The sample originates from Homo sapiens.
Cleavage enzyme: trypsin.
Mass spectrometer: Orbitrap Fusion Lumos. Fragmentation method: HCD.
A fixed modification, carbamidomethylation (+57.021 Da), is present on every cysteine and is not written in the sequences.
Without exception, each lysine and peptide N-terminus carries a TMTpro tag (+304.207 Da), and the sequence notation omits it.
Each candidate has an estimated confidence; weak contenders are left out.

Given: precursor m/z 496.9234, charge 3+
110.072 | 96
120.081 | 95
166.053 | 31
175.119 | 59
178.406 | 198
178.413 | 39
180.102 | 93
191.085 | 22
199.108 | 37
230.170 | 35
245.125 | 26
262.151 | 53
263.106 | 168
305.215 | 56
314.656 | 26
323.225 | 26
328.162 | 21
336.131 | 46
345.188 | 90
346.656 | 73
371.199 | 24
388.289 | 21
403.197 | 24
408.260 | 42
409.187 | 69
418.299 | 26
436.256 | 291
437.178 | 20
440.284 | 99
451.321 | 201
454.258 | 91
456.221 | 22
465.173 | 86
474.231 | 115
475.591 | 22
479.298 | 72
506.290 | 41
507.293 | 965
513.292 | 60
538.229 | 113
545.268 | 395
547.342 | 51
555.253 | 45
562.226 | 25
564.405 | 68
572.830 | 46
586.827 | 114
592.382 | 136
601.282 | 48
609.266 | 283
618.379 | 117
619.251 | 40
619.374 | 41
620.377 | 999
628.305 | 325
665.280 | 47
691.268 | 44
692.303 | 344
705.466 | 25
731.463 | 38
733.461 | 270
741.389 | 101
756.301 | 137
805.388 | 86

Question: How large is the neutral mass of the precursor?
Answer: Computed: 1487.748 Da. Method: (m/z − 1.00728) × 3.

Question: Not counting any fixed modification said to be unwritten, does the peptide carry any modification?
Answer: Yes, oxidation on M5 and oxidation on M8.

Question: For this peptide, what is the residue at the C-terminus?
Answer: R, that is, arginine.

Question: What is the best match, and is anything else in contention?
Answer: MALLM(ox)AEM(ox)SR (confidence 0.99)

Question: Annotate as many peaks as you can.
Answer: 175.119 is y1, 245.125 is y2-NH3, 262.151 is y2, 305.215 is whole tag, 328.162 is y8+++, 345.188 is y3-CH4SO, 408.260 is a1, 409.187 is y3, 436.256 is b1, 474.231 is y4-CH4SO, 475.591 is precursor-CH4SO+++, 479.298 is a2, 507.293 is b2, 538.229 is y4, 545.268 is y5-CH4SO, 592.382 is a3, 609.266 is y5, 620.377 is b3, 692.303 is y6-CH4SO, 705.466 is a4, 733.461 is b4, 756.301 is y6, 805.388 is y7-CH4SO